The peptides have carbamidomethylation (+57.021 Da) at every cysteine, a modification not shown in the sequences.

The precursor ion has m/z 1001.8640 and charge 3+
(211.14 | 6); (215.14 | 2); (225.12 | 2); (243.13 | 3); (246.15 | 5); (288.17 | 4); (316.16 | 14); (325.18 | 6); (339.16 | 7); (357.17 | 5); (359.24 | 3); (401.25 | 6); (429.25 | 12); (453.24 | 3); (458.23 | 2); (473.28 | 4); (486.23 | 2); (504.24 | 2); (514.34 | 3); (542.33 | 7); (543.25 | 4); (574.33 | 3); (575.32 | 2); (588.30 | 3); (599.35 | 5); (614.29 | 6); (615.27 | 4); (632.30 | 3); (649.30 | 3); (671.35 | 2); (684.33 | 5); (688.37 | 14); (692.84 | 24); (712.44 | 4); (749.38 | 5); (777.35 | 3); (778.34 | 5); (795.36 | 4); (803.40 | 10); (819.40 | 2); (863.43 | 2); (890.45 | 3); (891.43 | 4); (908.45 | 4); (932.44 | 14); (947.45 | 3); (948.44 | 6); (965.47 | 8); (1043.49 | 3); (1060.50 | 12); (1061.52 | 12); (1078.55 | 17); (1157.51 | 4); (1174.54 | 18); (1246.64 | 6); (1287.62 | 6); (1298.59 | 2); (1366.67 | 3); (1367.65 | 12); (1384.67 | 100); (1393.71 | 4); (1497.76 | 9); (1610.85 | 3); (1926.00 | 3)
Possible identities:
1) ELNFGAYLGLPAFLLPLNQEDNTNLAR (0.99)
Calculated monoisotopic mass: 3002.5502 Da | Error: +6.7 ppm | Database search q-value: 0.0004 | Source protein: Protein arginine N-methyltransferase 5 (PRMT5, O14744) | Location: 110-136 | Measured neutral mass: 3002.570 Da | Termini: one end was not made by the enzyme | Order not fixed by the main ion series: E1-L2, G5-A6, P11-A12, A26-R27
Fragment matches:
1384.67	y(12)+
692.84	y(12)++
1174.54	y(10)+
1078.55	b(10)+
316.16	PAF internal
688.37	y(6)+
932.44	y(8)+
1061.52	b(10)-NH3+
1367.65	y(12)-NH3+
429.25	LPAF internal
1060.50	y(9)+
803.40	y(7)+
1497.76	y(13)+
965.47	b(9)+
339.16	b(3)-H2O+
542.33	PAFLL internal
1287.62	y(11)+
948.44	b(9)-NH3+
211.14	LP internal
325.18	PLN internal
1246.64	b(12)+
614.29	b(6)-H2O+
684.33	y(12)-NH3++
246.15	y(2)+
749.38	y(13)++
778.34	b(7)-NH3+
357.17	b(3)+
543.25	b(5)-H2O+
1157.51	y(10)-NH3+
891.43	b(8)-NH3+
1393.71	b(13)+
615.27	b(6)-NH3+
795.36	b(7)+
473.28	y(4)+
908.45	b(8)+
632.30	b(6)+
1610.85	y(14)+
777.35	b(7)-H2O+
947.45	b(9)-H2O+
574.33	y(5)+
1366.67	y(12)-H2O+
1926.00	y(17)+
359.24	y(3)+
243.13	b(2)+
453.24	PLNQ internal
215.14	a(2)+
225.12	b(2)-H2O+
486.23	b(4)-H2O+
504.24	b(4)+

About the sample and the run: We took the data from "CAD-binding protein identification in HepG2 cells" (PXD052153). The sample derives from Homo sapiens. Conditions of this sample: strain: HepG2; material: cell lysate; genotype: stable expression of FLAG-tagged CAD; treatment: pull-down with bait FLAG-CAD; extract: anti-FLAG M2 affinity purification, on-bead tryptic digest. Proteins were proteolysed with trypsin. Peptides were fragmented with HCD and the spectra were recorded on Q Exactive.